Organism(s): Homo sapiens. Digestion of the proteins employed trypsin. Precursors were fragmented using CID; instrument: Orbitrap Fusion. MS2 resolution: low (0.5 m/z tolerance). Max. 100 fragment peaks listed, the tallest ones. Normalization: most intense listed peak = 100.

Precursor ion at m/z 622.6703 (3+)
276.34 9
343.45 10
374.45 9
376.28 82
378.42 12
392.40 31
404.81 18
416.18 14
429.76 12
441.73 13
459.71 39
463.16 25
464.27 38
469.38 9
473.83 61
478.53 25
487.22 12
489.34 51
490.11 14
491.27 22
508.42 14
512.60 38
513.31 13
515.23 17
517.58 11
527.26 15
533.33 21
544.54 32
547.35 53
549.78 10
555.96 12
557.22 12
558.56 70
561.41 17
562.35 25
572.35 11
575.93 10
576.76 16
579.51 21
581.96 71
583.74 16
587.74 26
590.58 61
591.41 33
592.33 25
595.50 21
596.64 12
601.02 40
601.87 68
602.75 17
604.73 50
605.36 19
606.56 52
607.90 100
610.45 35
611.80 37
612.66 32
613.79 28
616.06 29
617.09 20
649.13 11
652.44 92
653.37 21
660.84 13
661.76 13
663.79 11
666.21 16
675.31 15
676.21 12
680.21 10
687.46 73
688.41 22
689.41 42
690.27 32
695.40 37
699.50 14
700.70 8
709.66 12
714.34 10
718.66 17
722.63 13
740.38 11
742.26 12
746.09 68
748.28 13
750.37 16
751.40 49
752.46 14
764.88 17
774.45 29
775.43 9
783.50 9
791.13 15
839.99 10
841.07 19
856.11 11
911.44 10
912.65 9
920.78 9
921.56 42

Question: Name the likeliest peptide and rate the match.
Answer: (+229.16)-SPHEAGFC(+57.02)VYLK(+229.16)
ID confidence: 0.99

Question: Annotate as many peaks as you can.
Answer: b9²⁺ = 607.90; y3 = 652.44; y1 = 376.28; y7²⁺ or b8²⁺ = 558.56; b11²⁺ = 746.09; y2 = 489.34; b5 or y4 = 751.40; b10²⁺ = 689.41; b3-H2O = 533.33; y3+i = 653.37; b6²⁺ = 404.81; y5 = 911.44; b3²⁺ = 276.34

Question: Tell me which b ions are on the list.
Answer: b3, b6, b9, b10 and b11.